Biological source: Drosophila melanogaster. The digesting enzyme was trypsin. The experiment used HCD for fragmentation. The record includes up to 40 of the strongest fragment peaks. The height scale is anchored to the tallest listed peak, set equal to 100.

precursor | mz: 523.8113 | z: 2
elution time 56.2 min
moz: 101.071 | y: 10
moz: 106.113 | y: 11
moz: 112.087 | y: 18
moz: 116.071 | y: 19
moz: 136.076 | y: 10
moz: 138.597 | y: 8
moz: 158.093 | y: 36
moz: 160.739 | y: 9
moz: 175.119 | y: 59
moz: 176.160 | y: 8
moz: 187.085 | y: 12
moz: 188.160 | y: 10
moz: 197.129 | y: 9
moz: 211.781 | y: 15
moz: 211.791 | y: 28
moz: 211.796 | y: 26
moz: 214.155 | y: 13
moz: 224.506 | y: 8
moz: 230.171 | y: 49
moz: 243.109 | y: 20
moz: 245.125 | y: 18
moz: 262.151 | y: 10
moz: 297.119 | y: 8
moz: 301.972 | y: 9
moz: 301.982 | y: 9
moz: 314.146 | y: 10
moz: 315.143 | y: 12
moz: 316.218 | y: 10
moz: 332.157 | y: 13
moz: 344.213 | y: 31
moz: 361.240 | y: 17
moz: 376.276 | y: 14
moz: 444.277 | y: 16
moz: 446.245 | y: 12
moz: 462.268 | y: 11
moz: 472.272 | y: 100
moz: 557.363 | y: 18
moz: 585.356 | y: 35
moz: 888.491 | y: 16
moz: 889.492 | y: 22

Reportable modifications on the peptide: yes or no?
Yes, the following: a TMT 6/10/11-plex tag on the N-terminus.

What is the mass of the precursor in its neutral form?
Multiplying (m/z − 1.00728) by 2 gives a neutral mass of 1045.608 Da.

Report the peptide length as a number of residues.
It contains 7 residues.

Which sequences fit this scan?
(tmt)-NQIISSR [0.99]

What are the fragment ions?
101.071 imm(Q)
112.087 imm(R-17)
158.093 y1-17
175.119 y1
230.171 intact tag
245.125 y2-17
262.151 y2
316.218 a1
332.157 y3-17
344.213 b1
444.277 a2
462.268 y4
472.272 b2
557.363 a3
585.356 b3

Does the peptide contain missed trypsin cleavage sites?
Zero missed sites.

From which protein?
Ribonucleoside-diphosphate reductase large subunit (RnrL, P48591), residues 668 to 674.